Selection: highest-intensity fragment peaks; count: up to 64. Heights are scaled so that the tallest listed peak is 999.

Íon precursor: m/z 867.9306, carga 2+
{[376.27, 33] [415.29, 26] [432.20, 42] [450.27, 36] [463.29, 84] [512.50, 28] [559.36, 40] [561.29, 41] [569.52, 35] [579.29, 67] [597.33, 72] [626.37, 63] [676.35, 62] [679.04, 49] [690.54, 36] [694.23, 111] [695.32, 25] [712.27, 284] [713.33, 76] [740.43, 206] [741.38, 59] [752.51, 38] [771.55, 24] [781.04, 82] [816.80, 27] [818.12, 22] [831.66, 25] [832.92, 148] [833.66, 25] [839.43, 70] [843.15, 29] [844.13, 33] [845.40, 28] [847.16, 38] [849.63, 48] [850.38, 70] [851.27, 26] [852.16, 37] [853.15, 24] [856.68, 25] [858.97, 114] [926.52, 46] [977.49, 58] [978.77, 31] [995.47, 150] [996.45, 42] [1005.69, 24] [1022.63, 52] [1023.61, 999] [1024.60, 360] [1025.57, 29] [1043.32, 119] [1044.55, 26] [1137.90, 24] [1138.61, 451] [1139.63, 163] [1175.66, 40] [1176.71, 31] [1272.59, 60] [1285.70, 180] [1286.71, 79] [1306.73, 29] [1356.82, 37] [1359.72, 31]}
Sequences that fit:
1. SSGFAFDPSVNYSK[+229.1629] (prob. 0.99)
Theoretical neutral mass: 1733.8464 Da
Error: +0.2 ppm
Matched intensity: 75%
Cleavages seen: 12 of 13
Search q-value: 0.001
From protein: E3 ubiquitin-protein ligase TRIM22 (TRIM22, Q8IYM9)
Precursor neutral mass: 1733.847 Da
Fragment ions: 376.27 [y1]; 432.20 [b5-18]; 450.27 [b5]; 463.29 [y2]; 579.29 [b6-18]; 597.33 [b6]; 626.37 [y3]; 694.23 [b7-18]; 695.32 [b7-18 iso1]; 712.27 [b7]; 713.33 [b7 iso1]; 740.43 [y4]; 741.38 [y4 iso1]; 752.51 [y11^2]; 781.04 [y12^2]; 839.43 [y5]; 858.97 [prec-18^2]; 926.52 [y6]; 977.49 [b10-18]; 995.47 [b10]; 996.45 [b10 iso1]; 1023.61 [y7]; 1024.60 [y7 iso1]; 1138.61 [y8]; 1139.63 [y8 iso1]; 1272.59 [b12]; 1285.70 [y9]; 1286.71 [y9 iso1]; 1356.82 [y10]; 1359.72 [b13]

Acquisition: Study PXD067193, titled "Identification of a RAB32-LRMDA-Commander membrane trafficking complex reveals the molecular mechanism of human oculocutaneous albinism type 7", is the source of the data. Taxon: Homo sapiens. Proteolytic enzyme: trypsin. The spectra were recorded with CID fragmentation. Low-resolution MS/MS; allow 0.5 m/z on fragment masses.